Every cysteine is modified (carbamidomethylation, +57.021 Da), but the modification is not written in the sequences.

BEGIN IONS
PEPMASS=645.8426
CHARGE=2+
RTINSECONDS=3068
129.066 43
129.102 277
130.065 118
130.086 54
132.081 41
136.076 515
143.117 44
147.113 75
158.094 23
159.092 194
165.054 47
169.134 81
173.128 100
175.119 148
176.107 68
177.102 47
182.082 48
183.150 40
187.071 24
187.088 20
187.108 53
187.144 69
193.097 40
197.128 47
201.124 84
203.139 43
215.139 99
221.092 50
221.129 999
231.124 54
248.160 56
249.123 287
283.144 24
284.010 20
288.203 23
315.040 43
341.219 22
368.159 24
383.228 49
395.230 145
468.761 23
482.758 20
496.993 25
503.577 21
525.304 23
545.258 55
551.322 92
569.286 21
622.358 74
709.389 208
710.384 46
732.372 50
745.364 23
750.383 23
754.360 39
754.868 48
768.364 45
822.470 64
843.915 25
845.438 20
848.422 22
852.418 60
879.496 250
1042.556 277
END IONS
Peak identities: 147.113 -> y1, 248.160 -> y2, 395.230 -> y3, 551.322 -> y5, 622.358 -> y6, 709.389 -> y7, 822.470 -> y8, 879.496 -> y9, 1042.556 -> y10, 249.123 -> b2, 129.102 -> y1-H2O, 130.086 -> y1-NH3, 221.129 -> a2, 129.066 -> int(AG), 173.128 -> int(LS-CO), 193.097 -> int(YG-CO), 201.124 -> int(LS), 221.092 -> int(YG), 368.159 -> int(FYG), 136.076 -> imm Y
Suggested sequence: TFYGLSAGVFTK
Estimated probability: 99%
Lower-ranked matches: nothing close
Error: +3.9 ppm
Intensity explained: 64%
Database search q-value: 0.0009
Residues the ladder does not order: T1-F2, G8-V9

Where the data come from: Derived from Homo sapiens. Conditions of this sample: material: lens fiber cells; extract: urea-insoluble fraction; lens region: outer nucleus. Enzyme: trypsin. Run on Q Exactive, fragmented with HCD.